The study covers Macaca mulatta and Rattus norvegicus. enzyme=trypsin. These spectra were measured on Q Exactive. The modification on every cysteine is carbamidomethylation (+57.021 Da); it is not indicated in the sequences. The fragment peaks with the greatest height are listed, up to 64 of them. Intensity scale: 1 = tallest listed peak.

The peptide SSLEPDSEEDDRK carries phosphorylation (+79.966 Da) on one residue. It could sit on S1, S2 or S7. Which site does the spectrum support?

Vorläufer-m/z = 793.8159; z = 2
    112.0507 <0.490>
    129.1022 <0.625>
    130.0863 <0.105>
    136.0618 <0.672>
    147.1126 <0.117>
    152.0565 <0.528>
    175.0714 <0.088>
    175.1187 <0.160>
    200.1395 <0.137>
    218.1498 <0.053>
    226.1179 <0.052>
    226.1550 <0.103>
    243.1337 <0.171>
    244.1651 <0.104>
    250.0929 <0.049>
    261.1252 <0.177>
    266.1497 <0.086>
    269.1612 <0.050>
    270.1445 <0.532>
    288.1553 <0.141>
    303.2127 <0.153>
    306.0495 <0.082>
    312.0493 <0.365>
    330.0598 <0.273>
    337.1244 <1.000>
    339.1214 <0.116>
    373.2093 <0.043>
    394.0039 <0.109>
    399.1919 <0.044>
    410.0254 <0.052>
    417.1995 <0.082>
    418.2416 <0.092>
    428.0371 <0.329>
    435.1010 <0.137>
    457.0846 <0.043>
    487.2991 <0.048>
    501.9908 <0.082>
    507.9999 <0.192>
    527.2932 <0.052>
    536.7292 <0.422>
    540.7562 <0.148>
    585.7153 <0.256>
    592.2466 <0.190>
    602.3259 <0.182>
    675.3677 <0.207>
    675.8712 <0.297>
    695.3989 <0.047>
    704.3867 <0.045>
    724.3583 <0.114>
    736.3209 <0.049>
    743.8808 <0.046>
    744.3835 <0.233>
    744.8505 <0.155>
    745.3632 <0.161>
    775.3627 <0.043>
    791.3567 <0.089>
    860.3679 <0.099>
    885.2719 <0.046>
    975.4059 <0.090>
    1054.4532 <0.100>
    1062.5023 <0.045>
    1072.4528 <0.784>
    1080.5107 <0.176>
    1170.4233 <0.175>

The site is S7, that is, SSLEPDS[Phospho]EEDDRK. What is seen for b3 at 288.1553, y9++ at 585.7153 and y9 at 1170.4233 fits S7 and does not fit S2. Supporting ion data: b3 at 288.1553, y9++ at 585.7153 and y9 at 1170.4233. Fit: S7, not S1.

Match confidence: 0.99
Peak assignments:
129.1022: y1-H2O
130.0863: y1-NH3
147.1126: y1
175.0714: b2
270.1445: b3-H2O
288.1553: b3
303.2127: y2
399.1919: b4-H2O
417.1995: b4
418.2416: y3
536.7292: y9-H3PO4++
585.7153: y9++
791.3567: y6
860.3679: y7-H3PO4
975.4059: y8-H3PO4
1072.4528: y9-H3PO4
1170.4233: y9